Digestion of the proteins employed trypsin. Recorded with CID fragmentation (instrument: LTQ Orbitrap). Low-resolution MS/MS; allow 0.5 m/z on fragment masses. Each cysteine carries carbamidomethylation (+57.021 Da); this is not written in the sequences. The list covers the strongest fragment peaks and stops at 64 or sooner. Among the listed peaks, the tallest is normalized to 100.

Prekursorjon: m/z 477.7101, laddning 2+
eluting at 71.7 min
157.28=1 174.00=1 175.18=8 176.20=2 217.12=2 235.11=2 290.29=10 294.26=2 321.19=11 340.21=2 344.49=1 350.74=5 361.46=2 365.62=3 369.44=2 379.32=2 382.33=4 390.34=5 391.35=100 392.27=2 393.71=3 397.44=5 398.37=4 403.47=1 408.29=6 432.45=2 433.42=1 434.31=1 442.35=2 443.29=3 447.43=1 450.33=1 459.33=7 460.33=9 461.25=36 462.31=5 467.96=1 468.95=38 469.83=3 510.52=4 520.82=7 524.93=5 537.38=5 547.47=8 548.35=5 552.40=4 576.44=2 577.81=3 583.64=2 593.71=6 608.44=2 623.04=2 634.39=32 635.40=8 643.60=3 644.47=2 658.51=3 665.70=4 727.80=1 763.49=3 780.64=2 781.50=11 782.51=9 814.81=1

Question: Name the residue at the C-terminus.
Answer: Arginine, i.e. R.

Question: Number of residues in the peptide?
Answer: Residues: 7.

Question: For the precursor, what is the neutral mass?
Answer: 953.406 Da, which is the difference m/z − 1.00728 multiplied by 2.

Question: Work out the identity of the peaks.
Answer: 175.18: y1; 290.29: y2; 321.19: b2; 390.34: b3-H2O; 391.35: y6 2+; 408.29: b3; 459.33: y3-NH3; 461.25: b4-H2O; 462.31: b4-H2O iso1; 468.95: p-H2O 2+; 547.47: y4; 634.39: y5; 635.40: y5 iso1; 763.49: y6-H2O; 781.50: y6

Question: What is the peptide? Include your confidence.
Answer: [Acetyl]-MFSAWDR
Conf.: probable

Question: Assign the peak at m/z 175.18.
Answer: The peak at m/z 175.18 comes from y1, that is, the last residue (R), charge 1+.

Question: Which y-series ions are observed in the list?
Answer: y1, y2, y4, y5 and y6.